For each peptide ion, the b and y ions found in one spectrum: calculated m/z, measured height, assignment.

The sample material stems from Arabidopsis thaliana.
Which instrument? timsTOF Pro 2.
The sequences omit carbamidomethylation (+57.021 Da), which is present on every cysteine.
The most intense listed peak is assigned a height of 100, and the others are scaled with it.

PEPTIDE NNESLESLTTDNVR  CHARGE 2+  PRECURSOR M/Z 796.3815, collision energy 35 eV
604.305, 88% (y(5))
687.294, 6% (b(6))
705.353, 37% (y(6))
774.326, 34% (b(7))
818.437, 34% (y(7))
887.411, 100% (b(8))
905.469, 29% (y(8))
988.458, 23% (b(9))
1034.511, 5% (y(9))

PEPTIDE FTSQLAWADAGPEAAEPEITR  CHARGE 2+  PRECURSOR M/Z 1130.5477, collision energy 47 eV
389.251, 65% (y(3))
464.214, 73% (b(4))
577.298, 85% (b(5))
615.346, 94% (y(5))
648.335, 45% (b(6))
744.389, 89% (y(6))
815.426, 49% (y(7))
834.414, 40% (b(7))
886.463, 48% (y(8))
905.452, 83% (b(8))
1020.479, 34% (b(9))
1091.516, 100% (b(10))
1112.558, 42% (y(10))
1148.537, 30% (b(11))
1169.580, 32% (y(11))
1355.644, 34% (y(13))
1426.681, 39% (y(14))
1445.670, 22% (b(14))
1612.760, 58% (y(15))
1683.797, 35% (y(16))

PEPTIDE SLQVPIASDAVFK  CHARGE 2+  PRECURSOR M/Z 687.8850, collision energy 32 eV
294.181, 60% (y(2))
329.182, 100% (b(3))
428.250, 56% (b(4))
464.287, 56% (y(4))
638.387, 5% (b(6))
666.346, 38% (y(6))
709.424, 5% (b(7))
737.383, 36% (y(7))
850.467, 40% (y(8))
947.520, 72% (y(9))
1046.588, 27% (y(10))
1174.647, 17% (y(11))

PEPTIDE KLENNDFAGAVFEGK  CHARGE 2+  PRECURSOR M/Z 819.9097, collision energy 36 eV
333.177, 95% (y(3))
371.229, 70% (b(3))
480.245, 69% (y(4))
579.314, 76% (y(5))
707.372, 56% (y(7))
714.342, 54% (b(6))
778.409, 46% (y(8))
861.410, 100% (b(7))
925.478, 85% (y(9))
932.447, 49% (b(8))
1060.506, 10% (b(10))
1159.574, 77% (b(11))
1306.643, 26% (b(12))
1435.685, 35% (b(13))
1510.717, 42% (y(14))

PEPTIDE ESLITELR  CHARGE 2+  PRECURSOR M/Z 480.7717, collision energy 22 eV
288.203, 98% (y(2))
417.246, 70% (y(3))
443.250, 50% (b(4))
518.293, 100% (y(4))
631.377, 89% (y(5))
744.461, 56% (y(6))
831.493, 44% (y(7))

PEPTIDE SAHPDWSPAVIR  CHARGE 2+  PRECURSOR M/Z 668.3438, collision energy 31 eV
296.135, 78% (b(3))
508.215, 63% (b(5))
642.393, 13% (y(6))
943.500, 61% (y(8))
949.416, 64% (b(9))
1040.552, 100% (y(9))
1177.611, 6% (y(10))

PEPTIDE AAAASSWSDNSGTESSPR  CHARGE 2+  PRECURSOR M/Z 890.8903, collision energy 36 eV
372.188, 85% (b(5))
459.220, 62% (b(6))
575.278, 52% (y(5))
645.299, 72% (b(7))
732.331, 73% (b(8))
733.348, 67% (y(7))
820.380, 71% (y(8))
847.358, 40% (b(9))
934.422, 100% (y(9))
961.401, 60% (b(10))
1049.449, 34% (y(10))
1136.481, 92% (y(11))
1206.502, 80% (b(13))
1322.561, 63% (y(12))
1409.593, 30% (y(13))

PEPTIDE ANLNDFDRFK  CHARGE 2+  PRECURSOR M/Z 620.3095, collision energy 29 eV
299.171, 88% (b(3))
450.282, 64% (y(3))
565.309, 91% (y(4))
675.310, 70% (b(6))
712.378, 45% (y(5))
790.337, 60% (b(7))
827.405, 72% (y(6))
941.448, 100% (y(7))
946.438, 18% (b(8))
1054.532, 97% (y(8))
1093.506, 65% (b(9))

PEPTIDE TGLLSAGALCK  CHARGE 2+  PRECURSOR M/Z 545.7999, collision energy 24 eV
272.160, 74% (b(3))
307.143, 40% (y(2))
420.228, 32% (y(3))
491.265, 60% (y(4))
548.286, 37% (y(5))
619.323, 49% (y(6))
671.372, 38% (b(8))
706.355, 58% (y(7))
819.439, 100% (y(8))
932.523, 23% (y(9))

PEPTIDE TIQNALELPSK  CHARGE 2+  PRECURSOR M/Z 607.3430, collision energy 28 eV
331.198, 100% (y(3))
343.198, 94% (b(3))
444.282, 58% (y(4))
457.241, 97% (b(4))
528.278, 73% (b(5))
573.324, 82% (y(5))
686.408, 55% (y(6))
757.445, 45% (y(7))
871.488, 69% (y(8))
883.488, 66% (b(8))
999.547, 39% (y(9))

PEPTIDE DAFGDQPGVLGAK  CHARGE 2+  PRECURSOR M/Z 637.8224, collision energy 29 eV
275.171, 44% (y(3))
388.255, 76% (y(4))
487.324, 82% (y(5))
506.188, 100% (b(5))
634.247, 58% (b(6))
641.398, 93% (y(7))
769.457, 71% (y(8))
884.484, 60% (y(9))
941.505, 54% (y(10))
1088.573, 24% (y(11))

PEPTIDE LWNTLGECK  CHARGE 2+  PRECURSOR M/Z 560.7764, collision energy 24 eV
300.171, 35% (b(2))
307.143, 39% (y(2))
414.214, 46% (b(3))
436.186, 26% (y(3))
493.208, 67% (y(4))
515.261, 10% (b(4))
606.292, 51% (y(5))
685.367, 56% (b(6))
707.339, 11% (y(6))
821.382, 100% (y(7))
1007.461, 26% (y(8))

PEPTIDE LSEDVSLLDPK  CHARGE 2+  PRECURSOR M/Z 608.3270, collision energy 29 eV
359.193, 62% (y(3))
445.193, 79% (b(4))
472.277, 46% (y(4))
544.261, 100% (b(5))
585.361, 81% (y(5))
672.393, 90% (y(6))
771.461, 62% (y(7))
886.488, 43% (y(8))
972.488, 41% (b(9))
1015.531, 43% (y(9))
1102.563, 31% (y(10))

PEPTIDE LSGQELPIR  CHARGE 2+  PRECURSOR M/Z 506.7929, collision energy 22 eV
385.256, 74% (y(3))
498.340, 97% (y(4))
515.246, 44% (b(5))
627.382, 83% (y(5))
628.330, 97% (b(6))
812.462, 71% (y(7))
838.467, 48% (b(8))
899.495, 100% (y(8))